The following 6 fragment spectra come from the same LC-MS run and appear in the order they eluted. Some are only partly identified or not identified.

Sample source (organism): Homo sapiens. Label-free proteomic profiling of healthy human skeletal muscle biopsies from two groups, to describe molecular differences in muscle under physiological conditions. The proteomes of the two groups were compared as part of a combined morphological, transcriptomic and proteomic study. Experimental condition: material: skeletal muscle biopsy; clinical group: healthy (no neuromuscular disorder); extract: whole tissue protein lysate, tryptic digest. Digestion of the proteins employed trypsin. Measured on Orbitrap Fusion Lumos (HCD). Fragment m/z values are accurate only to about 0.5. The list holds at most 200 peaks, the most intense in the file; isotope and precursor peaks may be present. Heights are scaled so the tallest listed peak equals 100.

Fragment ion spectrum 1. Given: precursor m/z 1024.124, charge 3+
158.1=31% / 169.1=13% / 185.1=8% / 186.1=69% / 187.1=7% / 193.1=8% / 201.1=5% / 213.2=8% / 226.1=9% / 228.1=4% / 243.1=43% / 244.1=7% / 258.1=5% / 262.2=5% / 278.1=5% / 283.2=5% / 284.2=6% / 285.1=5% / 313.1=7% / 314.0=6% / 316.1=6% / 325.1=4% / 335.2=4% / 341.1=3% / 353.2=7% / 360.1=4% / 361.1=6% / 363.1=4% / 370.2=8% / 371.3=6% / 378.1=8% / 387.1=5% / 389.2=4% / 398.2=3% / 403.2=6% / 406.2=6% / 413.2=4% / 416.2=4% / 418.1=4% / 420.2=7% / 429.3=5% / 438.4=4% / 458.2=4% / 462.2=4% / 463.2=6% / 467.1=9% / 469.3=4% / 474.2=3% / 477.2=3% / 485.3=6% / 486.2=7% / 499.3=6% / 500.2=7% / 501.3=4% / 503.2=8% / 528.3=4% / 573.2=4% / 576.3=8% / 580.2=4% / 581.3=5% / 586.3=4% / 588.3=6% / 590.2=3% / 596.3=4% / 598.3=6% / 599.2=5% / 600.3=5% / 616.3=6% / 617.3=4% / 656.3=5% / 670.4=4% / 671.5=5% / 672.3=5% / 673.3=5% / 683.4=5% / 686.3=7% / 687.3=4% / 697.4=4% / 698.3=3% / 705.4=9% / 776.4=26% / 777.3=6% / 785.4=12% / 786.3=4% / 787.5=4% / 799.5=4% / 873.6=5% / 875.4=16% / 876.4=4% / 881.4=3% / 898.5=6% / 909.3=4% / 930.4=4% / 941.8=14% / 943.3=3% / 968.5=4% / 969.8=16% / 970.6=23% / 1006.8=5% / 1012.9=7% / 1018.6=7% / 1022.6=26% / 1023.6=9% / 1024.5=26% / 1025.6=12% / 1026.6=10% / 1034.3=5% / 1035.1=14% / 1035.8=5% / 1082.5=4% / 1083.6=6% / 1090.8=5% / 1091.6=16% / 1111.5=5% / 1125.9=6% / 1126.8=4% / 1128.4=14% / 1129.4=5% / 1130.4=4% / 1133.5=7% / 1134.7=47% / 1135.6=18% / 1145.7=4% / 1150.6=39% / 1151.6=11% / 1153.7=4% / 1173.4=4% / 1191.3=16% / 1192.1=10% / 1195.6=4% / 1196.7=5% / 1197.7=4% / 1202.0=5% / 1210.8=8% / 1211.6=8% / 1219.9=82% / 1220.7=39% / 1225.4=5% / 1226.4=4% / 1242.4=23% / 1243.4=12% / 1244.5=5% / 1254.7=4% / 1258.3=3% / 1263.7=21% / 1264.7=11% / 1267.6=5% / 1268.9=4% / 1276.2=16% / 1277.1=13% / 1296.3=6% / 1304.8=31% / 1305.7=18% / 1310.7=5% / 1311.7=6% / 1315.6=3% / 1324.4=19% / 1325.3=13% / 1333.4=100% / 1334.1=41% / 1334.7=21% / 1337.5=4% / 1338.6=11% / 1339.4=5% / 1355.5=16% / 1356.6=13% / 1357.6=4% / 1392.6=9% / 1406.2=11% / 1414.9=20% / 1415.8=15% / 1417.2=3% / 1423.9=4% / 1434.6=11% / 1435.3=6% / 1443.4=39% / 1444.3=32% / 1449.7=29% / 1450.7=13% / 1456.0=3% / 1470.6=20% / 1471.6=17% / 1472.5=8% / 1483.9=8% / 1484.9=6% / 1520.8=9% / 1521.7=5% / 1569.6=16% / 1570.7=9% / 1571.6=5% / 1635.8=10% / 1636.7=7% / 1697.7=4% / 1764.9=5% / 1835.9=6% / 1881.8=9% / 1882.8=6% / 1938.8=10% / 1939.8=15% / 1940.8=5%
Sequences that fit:
- NAGYGGLGLSIEGPSKVDINCED[-18.0106]M[+15.9949]EDGTCK (outside chance, 10%)
- NAGYGGLGLSIEGPSKVDINCEDM[+15.9949]EDGT[-18.0106]CK (outside chance, 10%)
- NAGYGGLGLSIEGPSKVDINCEDM[+15.9949]ED[-18.0106]GTCK (outside chance, 5%)
- NAGYGGLGLSIEGPSKVDINCE[-18.0106]DM[+15.9949]EDGTCK (outside chance, 5%)
- other (favoured, 70%)
Assigned peaks for the leading candidate: y26^2+ 1333.4, y23^2+ 1219.9, b2 186.1, y21^2+ 1134.7, b3 243.1, y28^2+ 1443.4, y25^2+ 1304.8, a2 158.1, y11 1242.4, y27^2+ 1414.9, y13 1470.6, y13 13C 1471.6, y22^2+ 1191.3, y24^2+ 1276.2, y18^2+ 969.8, y12 1355.5, y14 1569.6, y17^2+ 941.8, y10 1128.4, y12 13C 1356.6, b2-NH3 169.1, y11 13C 1243.4, b9-H2O or y14^2+ 785.4, y18 1938.8, y14 13C 1570.7, b3-NH3 226.1, y17 1881.8, a4 378.1, y17 13C 1882.8, b4 406.2, b5 463.2, y10 13C 1129.4, y15 1697.7, y12-H2O 1337.5

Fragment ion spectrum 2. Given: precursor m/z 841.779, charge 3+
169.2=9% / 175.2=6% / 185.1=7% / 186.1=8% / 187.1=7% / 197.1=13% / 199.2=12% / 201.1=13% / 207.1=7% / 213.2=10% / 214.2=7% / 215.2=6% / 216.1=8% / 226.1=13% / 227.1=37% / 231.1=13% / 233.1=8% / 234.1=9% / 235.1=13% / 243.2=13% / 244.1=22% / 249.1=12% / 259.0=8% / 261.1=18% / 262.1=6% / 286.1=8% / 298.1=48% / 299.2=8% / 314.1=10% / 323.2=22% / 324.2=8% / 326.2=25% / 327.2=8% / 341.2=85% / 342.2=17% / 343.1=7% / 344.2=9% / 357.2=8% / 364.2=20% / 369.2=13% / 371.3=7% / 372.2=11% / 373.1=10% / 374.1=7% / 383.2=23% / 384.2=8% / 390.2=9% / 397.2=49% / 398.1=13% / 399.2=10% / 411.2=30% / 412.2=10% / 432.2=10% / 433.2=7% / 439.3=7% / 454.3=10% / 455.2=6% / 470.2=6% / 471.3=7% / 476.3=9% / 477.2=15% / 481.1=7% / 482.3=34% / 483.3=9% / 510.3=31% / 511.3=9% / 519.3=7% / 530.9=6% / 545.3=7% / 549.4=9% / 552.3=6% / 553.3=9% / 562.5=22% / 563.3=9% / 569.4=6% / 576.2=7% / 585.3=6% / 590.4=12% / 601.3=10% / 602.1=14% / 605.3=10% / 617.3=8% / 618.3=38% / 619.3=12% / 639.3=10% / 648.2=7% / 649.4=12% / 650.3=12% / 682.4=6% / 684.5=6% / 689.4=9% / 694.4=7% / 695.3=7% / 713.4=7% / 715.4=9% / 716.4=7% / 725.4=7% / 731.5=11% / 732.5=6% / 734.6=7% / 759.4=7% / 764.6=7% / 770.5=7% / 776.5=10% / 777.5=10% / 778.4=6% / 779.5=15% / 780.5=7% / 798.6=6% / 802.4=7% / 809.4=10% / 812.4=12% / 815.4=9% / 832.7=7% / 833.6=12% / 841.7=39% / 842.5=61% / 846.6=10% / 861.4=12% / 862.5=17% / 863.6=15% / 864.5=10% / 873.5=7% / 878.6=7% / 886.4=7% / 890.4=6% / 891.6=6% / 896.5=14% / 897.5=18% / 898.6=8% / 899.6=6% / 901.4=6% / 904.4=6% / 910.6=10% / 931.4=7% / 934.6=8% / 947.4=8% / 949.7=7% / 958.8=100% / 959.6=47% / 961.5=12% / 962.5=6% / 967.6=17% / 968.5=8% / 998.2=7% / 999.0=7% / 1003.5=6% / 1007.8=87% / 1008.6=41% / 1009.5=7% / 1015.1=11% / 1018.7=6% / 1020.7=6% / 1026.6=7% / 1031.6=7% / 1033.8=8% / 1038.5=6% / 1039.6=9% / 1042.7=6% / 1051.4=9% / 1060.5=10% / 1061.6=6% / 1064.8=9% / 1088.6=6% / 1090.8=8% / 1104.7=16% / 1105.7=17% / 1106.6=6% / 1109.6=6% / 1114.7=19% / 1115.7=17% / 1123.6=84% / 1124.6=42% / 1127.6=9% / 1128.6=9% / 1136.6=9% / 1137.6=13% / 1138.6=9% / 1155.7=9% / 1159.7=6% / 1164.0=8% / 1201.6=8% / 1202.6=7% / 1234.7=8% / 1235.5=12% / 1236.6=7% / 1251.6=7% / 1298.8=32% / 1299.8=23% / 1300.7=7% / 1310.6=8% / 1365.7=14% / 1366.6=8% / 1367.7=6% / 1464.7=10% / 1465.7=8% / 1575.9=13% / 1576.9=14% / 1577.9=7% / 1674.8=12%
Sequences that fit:
- VPEAIPPKPES[Phospho]PPPEVPEVLPPK (probable, 90%)
Assigned peaks: y18-H3PO4^2+ or y17^2+ 958.8, y18^2+ 1007.8, y3 341.2, b4 397.2, a3 298.1, y2-NH3 227.1, a5 482.3, y12 1298.8, b5 510.3, b3 326.2, y12 13C 1299.8, y3-H2O 323.2, y2 244.1, y10 1104.7, y7 779.5, b2 197.1, y2-H2O 226.1, b4 13C 398.1, y12^2+ 650.3, y15-NH3 1674.8, y19-H3PO4^2+ 1015.1, y11^2+ 601.3, y16^2+ 910.6, y4 454.3, p-H3PO4^3+ 809.4, y15^2+ 846.6, y5 553.3, b5 13C 511.3, b8-NH3 815.4, a2 169.2, y8 878.6, b8 832.7, y7 13C 780.5, y6 682.4, y13-H3PO4^2+ 684.5

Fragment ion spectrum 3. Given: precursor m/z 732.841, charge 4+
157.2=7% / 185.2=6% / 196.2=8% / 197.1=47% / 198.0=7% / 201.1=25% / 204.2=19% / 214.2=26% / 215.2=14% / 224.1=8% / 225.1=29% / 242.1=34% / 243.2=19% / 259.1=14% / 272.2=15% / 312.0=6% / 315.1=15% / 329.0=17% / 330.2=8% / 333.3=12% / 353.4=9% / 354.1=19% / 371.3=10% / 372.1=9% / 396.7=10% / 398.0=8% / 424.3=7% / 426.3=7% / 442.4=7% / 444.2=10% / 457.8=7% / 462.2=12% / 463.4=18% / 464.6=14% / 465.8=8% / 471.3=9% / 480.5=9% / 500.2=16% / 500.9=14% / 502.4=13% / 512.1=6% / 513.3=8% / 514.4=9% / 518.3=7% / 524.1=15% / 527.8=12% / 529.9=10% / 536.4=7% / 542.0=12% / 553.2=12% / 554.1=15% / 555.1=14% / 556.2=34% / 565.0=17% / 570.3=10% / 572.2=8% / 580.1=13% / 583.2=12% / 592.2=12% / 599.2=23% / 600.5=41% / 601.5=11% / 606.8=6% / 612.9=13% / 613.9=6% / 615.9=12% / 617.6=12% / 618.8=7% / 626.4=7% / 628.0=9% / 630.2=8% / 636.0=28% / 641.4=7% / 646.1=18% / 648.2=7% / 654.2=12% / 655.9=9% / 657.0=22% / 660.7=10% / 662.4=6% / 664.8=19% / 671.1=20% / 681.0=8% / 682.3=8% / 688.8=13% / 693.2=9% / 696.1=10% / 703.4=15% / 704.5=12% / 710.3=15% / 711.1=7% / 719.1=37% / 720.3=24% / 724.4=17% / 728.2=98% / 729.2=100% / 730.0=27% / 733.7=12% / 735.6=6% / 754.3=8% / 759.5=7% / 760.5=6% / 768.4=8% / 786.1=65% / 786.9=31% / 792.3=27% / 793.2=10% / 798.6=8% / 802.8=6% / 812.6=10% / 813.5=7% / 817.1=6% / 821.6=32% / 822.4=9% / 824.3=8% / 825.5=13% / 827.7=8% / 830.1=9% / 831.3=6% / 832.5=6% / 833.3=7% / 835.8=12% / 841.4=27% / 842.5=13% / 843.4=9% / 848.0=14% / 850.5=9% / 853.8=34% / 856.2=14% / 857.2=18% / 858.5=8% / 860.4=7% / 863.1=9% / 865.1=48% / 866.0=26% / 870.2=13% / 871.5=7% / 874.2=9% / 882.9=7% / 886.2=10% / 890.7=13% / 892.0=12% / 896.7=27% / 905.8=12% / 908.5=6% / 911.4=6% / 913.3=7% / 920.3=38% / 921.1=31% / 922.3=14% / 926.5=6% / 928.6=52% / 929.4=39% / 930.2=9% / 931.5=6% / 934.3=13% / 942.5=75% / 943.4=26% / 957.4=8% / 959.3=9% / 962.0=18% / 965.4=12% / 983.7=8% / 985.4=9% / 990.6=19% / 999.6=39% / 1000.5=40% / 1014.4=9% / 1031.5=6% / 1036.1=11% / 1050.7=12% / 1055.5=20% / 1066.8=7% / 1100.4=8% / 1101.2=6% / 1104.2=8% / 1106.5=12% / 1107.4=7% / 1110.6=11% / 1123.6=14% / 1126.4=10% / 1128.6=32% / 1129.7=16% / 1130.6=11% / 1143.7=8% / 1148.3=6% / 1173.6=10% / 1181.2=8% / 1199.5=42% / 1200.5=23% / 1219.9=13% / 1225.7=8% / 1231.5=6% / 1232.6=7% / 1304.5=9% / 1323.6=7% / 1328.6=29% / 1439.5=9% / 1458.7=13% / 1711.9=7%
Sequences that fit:
- Q[+0.9840]VEQEKCELQAALEEAEASLEHEEGK (uncertain, 60%)
- QVEQEKCELQ[+0.9840]AALEEAEASLEHEEGK (outside chance, 10%)
- QVEQEKCEIQ[+0.9840]AALEEAEASLEHEEGK (outside chance, 10%)
- QVEQ[+0.9840]EKCELQAALEEAEASLEHEEGK (outside chance, 5%)
- other (outside chance, 15%)
Assigned peaks for the leading candidate: y13^2+ 729.2, y6 728.2, y14^2+ 786.1, y8 928.6, b15^2+ 865.1, y11 1199.5, y11^2+ 600.5, y9 999.6, y8 13C 929.4, y15^2+ 821.6, y10 1128.6, y12 1328.6, y7 841.4, a2 201.1, y5 599.2, y11 13C 1200.5, y2 204.2, y10 13C 1129.7, y7 13C 842.5, y4 462.2, y3 333.3, b17^2+ 965.4, y10-H2O 1110.6, b8-H2O 957.4, y8-NH3 911.4

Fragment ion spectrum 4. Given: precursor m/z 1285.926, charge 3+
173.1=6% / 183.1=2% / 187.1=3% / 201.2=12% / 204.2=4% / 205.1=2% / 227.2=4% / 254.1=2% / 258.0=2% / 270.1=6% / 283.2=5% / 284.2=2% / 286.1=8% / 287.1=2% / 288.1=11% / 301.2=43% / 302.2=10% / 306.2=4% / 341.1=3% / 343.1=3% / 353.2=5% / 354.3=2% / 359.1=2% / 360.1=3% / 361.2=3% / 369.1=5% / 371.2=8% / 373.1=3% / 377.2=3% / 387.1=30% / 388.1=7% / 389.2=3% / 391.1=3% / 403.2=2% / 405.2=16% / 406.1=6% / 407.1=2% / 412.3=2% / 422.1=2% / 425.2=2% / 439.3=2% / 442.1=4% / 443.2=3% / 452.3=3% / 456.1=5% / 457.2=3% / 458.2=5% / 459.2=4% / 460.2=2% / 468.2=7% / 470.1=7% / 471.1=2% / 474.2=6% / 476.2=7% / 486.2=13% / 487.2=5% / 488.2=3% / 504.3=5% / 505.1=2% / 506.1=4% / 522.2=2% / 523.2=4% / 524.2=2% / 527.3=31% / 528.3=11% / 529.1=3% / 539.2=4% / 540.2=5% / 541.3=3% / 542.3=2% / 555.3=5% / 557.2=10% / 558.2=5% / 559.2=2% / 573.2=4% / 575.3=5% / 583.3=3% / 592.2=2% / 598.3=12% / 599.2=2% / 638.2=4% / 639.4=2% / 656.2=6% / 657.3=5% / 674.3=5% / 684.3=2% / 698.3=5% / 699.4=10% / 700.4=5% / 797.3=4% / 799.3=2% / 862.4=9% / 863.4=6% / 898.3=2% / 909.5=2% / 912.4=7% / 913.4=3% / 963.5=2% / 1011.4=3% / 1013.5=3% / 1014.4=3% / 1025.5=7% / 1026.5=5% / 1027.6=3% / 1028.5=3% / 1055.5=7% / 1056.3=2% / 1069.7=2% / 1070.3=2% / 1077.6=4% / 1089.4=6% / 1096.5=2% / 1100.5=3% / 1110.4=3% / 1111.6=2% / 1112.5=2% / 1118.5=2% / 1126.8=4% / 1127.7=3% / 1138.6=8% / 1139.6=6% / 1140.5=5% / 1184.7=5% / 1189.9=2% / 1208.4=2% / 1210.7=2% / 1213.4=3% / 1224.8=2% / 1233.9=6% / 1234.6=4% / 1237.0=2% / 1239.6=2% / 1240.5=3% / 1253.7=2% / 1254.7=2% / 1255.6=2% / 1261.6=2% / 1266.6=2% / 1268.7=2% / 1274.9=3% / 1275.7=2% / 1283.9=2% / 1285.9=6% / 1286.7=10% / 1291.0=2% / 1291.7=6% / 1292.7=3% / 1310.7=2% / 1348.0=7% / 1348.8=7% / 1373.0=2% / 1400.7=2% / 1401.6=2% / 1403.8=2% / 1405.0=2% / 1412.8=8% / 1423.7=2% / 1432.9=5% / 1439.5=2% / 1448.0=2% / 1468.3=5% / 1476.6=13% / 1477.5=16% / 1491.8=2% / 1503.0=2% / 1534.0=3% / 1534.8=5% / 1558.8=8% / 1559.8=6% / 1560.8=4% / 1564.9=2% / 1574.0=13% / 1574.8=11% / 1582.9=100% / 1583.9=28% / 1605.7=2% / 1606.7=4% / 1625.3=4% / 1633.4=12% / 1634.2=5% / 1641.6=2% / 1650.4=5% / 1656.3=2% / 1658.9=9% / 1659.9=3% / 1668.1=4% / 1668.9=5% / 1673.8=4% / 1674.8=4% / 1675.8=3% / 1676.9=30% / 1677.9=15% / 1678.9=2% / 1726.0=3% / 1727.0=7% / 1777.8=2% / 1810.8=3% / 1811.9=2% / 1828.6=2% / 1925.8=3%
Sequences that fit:
- VTCTVSTPDGAELDVDVVEN[+0.9840]HDGTFDIYYTAPEPGK (favoured, 80%)
- other (outside chance, 20%)
Assigned peaks: y29^2+ 1582.9, y3 301.2, y5 527.3, y31^2+ 1676.9, b4-H2O 387.1, b4 405.2, y29-H2O^2+ 1574.0, y27^2+ 1476.6, b5-H2O 486.2, y6 598.3, b2 201.2, y30^2+ 1633.4, y5 13C 528.3, y7 699.4, y8 862.4, b3-H2O 286.1, y14 1558.8, y10 1138.6, b4-H2O 13C 388.1, y9 1025.5, y14 13C 1559.8, y10 13C 1139.6, y8 13C 863.4, b5 504.3, y7 13C 700.4, b5-H2O 13C 487.2, y9 13C 1026.5, y2 204.2, y15 1673.8, y16 1810.8, y17 1925.8, y6 13C 599.2, b2-H2O 183.1, y12 1400.7, y16 13C 1811.9, y11 1253.7, b5 13C 505.1, y12 13C 1401.6, y11 13C 1254.7

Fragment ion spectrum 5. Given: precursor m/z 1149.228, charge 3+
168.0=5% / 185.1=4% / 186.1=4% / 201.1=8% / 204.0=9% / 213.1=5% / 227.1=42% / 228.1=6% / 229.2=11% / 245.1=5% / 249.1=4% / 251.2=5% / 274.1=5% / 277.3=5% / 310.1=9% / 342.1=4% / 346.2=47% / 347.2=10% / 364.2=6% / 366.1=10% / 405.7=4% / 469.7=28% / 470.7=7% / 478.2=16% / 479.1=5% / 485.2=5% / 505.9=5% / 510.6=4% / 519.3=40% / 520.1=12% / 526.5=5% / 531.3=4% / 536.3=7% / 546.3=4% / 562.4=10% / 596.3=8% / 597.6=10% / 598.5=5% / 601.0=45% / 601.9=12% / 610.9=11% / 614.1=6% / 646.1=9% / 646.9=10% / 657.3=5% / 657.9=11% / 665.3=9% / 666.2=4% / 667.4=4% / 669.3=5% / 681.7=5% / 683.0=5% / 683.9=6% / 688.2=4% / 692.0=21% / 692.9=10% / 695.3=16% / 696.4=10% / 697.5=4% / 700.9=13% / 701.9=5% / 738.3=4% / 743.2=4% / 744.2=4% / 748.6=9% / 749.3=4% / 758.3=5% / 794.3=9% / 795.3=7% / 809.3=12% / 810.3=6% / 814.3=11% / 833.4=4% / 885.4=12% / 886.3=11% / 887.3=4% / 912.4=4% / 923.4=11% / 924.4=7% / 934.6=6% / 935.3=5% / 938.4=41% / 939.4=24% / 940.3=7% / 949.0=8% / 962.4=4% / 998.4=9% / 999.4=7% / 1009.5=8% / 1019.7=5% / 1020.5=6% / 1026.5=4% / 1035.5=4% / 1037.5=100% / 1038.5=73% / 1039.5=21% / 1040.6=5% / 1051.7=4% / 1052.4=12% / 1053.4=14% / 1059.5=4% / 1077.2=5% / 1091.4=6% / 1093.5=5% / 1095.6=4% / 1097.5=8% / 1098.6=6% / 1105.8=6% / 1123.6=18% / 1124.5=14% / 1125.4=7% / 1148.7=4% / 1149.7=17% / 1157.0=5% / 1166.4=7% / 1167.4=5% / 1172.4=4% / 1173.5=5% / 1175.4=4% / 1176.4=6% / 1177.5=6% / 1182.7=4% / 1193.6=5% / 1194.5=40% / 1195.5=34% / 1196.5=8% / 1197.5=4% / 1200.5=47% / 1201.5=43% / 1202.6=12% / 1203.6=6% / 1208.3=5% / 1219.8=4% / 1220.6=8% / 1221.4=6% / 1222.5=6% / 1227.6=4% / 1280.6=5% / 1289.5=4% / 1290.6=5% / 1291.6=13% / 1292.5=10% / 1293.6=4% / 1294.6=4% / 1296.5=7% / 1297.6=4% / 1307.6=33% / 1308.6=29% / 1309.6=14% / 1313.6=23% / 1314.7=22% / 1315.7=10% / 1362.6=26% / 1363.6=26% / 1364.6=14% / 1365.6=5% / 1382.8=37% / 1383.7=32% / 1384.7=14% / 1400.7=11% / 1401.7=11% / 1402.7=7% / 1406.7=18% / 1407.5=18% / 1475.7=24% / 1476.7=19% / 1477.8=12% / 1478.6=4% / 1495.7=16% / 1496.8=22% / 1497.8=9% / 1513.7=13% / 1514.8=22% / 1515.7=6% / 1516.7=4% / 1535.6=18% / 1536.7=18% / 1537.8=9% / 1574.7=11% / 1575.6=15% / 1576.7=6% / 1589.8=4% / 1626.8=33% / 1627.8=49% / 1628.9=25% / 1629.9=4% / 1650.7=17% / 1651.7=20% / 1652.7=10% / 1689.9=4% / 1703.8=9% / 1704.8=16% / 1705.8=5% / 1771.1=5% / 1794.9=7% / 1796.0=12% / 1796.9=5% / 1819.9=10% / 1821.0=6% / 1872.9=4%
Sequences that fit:
- HLDTEVNEVYISLLPAPPDPEEEEEAAIVEP as its M+1 isotope (probable, 90%)
Assigned peaks: b9 1037.5, b9 13C 1038.5, b10 1200.5, b10^2+ 601.0, b10 13C 1201.5, y2-H2O 227.1, b8 938.4, b9^2+ 519.3, b14 1626.8, b8^2+ 469.7, b8 13C 939.4, b11 1313.6, b13-NH3 1496.8, b11 13C 1314.7, y15 13C 1651.7, y14-H2O 1535.6, y15 1650.7, b13-H2O 1495.7, b6 695.3, b13 1513.7, b12^2+ 700.9, b7 809.3, b19^2+ 1052.4, b12 13C 1401.7, b12 1400.7, b3 366.1, b6 13C 696.4, b13-NH3 13C 1497.8, b5 596.3, y10-H2O 1097.5, b16 1794.9, b9-NH3 1020.5, b7 13C 810.3, y10-H2O 13C 1098.6, y2 245.1, b2 251.2

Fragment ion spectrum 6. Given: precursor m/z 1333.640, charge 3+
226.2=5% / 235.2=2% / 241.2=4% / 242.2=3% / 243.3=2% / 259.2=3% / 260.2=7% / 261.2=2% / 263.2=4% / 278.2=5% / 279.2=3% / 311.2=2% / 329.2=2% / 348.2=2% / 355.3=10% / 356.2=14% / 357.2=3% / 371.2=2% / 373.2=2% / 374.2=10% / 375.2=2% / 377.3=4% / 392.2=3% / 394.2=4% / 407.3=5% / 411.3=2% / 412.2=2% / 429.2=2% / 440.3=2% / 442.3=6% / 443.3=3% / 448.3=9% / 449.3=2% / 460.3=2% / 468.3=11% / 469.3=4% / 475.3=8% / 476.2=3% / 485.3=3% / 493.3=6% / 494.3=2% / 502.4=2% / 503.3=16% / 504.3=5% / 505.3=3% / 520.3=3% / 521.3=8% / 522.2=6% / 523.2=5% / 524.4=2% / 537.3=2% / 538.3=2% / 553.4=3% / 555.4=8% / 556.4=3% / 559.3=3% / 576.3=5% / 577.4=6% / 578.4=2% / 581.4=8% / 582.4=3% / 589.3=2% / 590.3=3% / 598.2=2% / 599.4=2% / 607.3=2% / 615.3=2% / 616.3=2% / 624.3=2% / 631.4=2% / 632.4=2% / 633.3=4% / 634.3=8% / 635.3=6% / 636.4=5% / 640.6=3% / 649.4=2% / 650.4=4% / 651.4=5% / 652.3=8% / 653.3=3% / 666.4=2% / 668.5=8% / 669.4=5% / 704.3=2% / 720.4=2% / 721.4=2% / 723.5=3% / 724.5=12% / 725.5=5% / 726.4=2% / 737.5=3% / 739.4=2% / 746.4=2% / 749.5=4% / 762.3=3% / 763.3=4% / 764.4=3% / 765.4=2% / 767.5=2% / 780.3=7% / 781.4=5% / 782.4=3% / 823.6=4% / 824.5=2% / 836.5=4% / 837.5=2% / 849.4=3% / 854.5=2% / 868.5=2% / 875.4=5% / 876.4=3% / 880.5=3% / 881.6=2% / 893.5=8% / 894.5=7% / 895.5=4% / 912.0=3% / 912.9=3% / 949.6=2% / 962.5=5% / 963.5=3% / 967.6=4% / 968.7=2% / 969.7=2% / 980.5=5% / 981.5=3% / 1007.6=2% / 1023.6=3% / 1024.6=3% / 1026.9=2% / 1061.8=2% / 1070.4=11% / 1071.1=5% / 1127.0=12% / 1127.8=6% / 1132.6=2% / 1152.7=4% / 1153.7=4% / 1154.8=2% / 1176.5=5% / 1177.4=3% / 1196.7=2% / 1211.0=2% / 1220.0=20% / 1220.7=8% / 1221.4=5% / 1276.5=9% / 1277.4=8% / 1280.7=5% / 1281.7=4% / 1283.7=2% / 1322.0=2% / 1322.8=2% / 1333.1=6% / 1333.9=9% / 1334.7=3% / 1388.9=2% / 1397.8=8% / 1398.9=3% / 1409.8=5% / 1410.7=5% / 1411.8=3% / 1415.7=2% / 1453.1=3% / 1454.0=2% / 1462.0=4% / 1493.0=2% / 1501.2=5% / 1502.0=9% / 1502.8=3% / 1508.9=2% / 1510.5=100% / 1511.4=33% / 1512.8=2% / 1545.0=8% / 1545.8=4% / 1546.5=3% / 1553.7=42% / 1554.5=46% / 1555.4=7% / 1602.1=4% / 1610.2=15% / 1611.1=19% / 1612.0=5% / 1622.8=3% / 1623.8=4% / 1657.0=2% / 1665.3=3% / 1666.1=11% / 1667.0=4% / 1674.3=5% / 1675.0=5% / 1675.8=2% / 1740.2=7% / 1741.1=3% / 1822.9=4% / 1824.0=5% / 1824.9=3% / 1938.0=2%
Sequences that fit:
- EEDFMQLSPQELISVISNDSLN[Deamidated]VEKEEAVFEAVMK (probable, 85%)
- EEDFMQLSPQELISVISN[Deamidated]DSLNVEKEEAVFEAVMK (outside chance, 5%)
Assigned peaks for the leading candidate: y27^2+ 1510.5, y28^2+ or b27^2+ 1553.7, y22^2+ 1220.0, b4-H2O 503.3, y29^2+ 1610.2, b3-H2O 356.2, y20^2+ 1127.0, y6 724.5, y19^2+ 1070.4, b3 374.2, y23^2+ 1276.5, y4 448.3, y25^2+ 1397.8, b7 893.5, b4 521.3, b5-H2O 634.3, b5 652.3, b6 780.3, y5 577.4, y2 278.2, y12 1409.8, b4-H2O 13C 504.3, b8 980.5, y16 1824.0, y6 13C 725.5, y11 1280.7, y12 13C 1410.7, y10 1152.7, y3 377.3, y11 13C 1281.7, y14 1623.8, y10 13C 1153.7, y7 823.6, y9 1023.6, b8 13C 981.5, b2 259.2, y16 13C 1824.9, b5 13C 653.3, b3-H2O 13C 357.2, y9 13C 1024.6, y4 13C 449.3, b3 13C 375.2, y13 1508.9, y7 13C 824.5, y5 13C 578.4